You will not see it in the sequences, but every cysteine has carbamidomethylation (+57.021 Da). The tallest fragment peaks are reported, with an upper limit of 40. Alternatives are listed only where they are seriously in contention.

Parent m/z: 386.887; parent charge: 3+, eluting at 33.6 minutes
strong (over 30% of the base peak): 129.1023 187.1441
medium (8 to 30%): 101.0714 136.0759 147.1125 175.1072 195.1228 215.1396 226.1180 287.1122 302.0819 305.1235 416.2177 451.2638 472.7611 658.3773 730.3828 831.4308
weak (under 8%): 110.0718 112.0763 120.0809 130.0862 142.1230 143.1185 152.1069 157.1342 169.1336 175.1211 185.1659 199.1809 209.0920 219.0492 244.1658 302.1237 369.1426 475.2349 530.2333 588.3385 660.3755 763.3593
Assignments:
y1 +K: 147.1125
y7: 730.3828
y8 +T: 831.4308
y8^2+: 416.2177
y9^2+ +L: 472.7611
b2 +TI: 215.1396
y1-H2O: 129.1023
y1-NH3: 130.0862
a2: 187.1441
Candidates, best first:
1. TILTGDRPTGK - 90%
Mods: none
Calculated monoisotopic mass: 1157.6404 Da
Matched intensity: 53%
Bonds covered: 4 of 10
Precursor neutral mass: 1157.639 Da

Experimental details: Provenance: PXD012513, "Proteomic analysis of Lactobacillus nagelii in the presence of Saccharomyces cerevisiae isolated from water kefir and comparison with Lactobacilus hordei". The sample: organism: Liquorilactobacillus hordei; strain: TMW 1.1822; material: whole culture cells; treatment: none (single culture); time: 10 hour; medium: water kefir medium. The peptides result from digestion with trypsin. The fragmentation method was HCD, and the measurements were made on Q Exactive HF.